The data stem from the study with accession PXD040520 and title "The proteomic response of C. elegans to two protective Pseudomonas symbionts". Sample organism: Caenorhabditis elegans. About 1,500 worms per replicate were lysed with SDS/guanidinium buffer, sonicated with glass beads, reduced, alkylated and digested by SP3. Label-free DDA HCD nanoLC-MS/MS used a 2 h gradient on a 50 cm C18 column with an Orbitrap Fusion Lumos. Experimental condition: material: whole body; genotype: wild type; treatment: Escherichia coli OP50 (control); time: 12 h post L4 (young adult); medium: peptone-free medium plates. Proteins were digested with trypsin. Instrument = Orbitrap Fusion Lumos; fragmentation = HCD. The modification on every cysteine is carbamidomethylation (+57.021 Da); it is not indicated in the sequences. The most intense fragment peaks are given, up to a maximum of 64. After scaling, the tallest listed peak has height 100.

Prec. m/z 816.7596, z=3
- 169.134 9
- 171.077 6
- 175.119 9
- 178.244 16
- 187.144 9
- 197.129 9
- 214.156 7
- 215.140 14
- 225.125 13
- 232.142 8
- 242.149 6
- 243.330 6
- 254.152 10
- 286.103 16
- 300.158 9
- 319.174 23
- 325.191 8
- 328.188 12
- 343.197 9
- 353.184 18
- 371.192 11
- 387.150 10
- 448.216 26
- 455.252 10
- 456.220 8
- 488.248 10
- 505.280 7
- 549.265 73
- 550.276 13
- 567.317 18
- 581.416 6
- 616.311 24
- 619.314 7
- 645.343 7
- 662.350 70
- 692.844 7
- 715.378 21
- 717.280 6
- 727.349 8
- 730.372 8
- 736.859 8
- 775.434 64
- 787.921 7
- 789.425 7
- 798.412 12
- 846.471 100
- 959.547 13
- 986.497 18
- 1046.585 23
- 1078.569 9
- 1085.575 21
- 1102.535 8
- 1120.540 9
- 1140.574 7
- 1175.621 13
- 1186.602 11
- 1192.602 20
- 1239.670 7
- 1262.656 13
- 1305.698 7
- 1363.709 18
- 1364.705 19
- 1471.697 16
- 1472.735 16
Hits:
1. ELGAPVYQQVTSESIAILTESGR (very strong, 99%)
Formula: C106H174N28O38
Theoretical neutral mass: 2447.2544 Da
Mass error: +1.1 ppm
Bonds covered: 18 of 22
Matched peaks: 175.119 y(1), 232.142 y(2), 319.174 y(3), 448.216 y(4), 549.265 y(5), 662.350 y(6), 775.434 y(7), 846.471 y(8), 959.547 y(9), 1046.585 y(10), 1175.621 y(11), 1262.656 y(12), 1363.709 y(13), 300.158 b(3), 371.192 b(4), 567.317 b(6), 730.372 b(7), 986.497 b(9), 1085.575 b(10), 1186.602 b(11), 225.125 b(2)-H2O, 353.184 b(4)-H2O, 1471.697 b(14)-H2O, 215.140 a(2), 343.197 a(4), 169.134 int PV-CO, 197.129 int PV, 242.149 int LGA, 488.248 int PVYQ, 616.311 int PVYQQ, 715.378 int PVYQQV, 1364.705 y(13)+i
Another precursor seems to contribute: LDVLSNELMINMLK/2 at m/z 816.94, with 328.188 b(3), 505.280 y(4), 1192.602 y(10), 1305.698 y(11)